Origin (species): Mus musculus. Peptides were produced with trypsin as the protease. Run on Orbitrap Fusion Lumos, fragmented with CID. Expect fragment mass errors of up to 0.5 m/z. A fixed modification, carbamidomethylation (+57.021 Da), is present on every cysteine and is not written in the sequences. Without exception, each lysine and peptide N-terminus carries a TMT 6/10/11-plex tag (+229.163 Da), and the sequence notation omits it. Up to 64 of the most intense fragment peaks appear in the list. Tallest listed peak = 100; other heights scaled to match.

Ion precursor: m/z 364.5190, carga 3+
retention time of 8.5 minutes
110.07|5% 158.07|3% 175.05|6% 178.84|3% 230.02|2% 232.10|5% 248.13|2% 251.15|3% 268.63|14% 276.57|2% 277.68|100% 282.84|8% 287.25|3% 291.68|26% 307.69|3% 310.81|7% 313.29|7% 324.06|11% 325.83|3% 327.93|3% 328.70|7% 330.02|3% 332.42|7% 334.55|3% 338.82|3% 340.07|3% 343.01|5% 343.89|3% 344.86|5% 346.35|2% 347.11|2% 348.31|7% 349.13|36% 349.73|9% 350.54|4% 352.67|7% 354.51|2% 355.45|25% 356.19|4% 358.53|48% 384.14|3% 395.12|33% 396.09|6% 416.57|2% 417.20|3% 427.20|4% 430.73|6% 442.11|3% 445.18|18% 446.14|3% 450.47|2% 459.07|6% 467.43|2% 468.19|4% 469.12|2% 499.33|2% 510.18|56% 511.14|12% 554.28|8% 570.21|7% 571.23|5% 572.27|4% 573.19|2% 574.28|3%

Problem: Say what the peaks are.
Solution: 175.05 y1, 232.10 y2, 395.12 y3, 510.18 y4, 324.06 y5^2+, 445.18 b2, 291.68 b3^2+, 349.13 b4^2+, 427.20 b2-H2O, 417.20 a2, 554.28 a3, 358.53 parent-H2O^3+, 110.07 immonium H, 396.09 y3 13C, 446.14 b2 13C, 511.14 y4 13C

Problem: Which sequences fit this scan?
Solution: QSHDYGR
Probability: 99%